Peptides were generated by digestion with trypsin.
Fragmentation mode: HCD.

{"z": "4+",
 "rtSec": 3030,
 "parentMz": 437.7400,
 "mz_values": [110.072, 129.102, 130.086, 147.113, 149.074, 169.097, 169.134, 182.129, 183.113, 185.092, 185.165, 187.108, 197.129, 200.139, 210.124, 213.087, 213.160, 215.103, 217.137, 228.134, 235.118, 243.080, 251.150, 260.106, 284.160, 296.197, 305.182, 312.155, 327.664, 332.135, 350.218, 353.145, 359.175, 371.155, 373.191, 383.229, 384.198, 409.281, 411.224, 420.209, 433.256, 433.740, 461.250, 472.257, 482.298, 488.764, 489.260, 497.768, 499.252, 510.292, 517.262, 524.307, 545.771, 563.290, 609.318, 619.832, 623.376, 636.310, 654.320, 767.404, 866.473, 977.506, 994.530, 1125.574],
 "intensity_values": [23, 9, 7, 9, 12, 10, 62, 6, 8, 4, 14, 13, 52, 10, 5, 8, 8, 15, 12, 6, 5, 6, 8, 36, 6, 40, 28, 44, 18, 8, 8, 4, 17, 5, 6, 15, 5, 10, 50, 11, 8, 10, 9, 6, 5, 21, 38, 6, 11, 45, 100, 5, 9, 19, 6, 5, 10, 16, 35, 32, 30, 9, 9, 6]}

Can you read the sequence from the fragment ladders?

With m/z 437.7400 and charge 4+, the precursor has a neutral mass of 1746.931 Da.

y series, C-terminal end first, starting from the mass of water plus a proton (19.018):
y1 147.113: +128.095 = K
y3 305.182: +158.069 = possibly A + S, or G + T (order not shown)
y4 420.209: +115.027 = D
y5 517.262: +97.053 = P
y6 654.320: +137.058 = H
y7 767.404: +113.084 = L/I
y8 866.473: +99.069 = V
y9 994.530: +128.057 = Q
y10 1125.574: +131.044 = M
From: last y ion; to: whole peptide (MH+); difference: 622.36 = residues not identified by this step

For the b series, read from the N-terminus and start from a proton (1.007):
b2 215.103: +214.096 = possibly D + V (order not shown)
b3 312.155: +97.052 = P
b4 411.224: +99.069 = V
b5 510.292: +99.068 = V
b6 623.376: +113.084 = L/I

Combined: <214.096>PVVLMQVLHPD<158.069>K. These steps give only the mass of each gap. Leu and Ile weigh the same, so both are written L.

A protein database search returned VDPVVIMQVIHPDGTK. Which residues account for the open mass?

214.096: VD, 214.095 by calculation
158.069: GT, 158.069 by calculation
Peptide mass: 1746.934 Da (calculated).

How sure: confident, 99%
Matched peaks:
mz,ion
110.072,imm. H
129.102,y1-H2O
130.086,y1-NH3
147.113,y1
169.134,internal PV-CO
185.092,internal DP-CO
185.165,internal VI-CO
187.108,a2
197.129,internal PV
200.139,internal QV-CO
213.087,internal DP
213.160,internal VI
215.103,b2
228.134,internal QV
235.118,internal HP
251.150,internal IH
260.106,internal MQ
284.160,a3
296.197,internal PVV
305.182,y3
312.155,b3
327.664,y6++
350.218,internal VIH
359.175,internal MQV
371.155,internal PDGT
373.191,internal IMQ
383.229,a4
409.281,internal PVVI
411.224,b4
420.209,y4
433.740,y8++
472.257,internal VIMQ
482.298,a5
488.764,y9-H2O++
489.260,y9-NH3++
497.768,y9++
499.252,y5-H2O
510.292,b5
517.262,y5
563.290,y10++
619.832,y11++
623.376,b6
636.310,y6-H2O
654.320,y6
767.404,y7
866.473,y8
977.506,y9-NH3
994.530,y9
1125.574,y10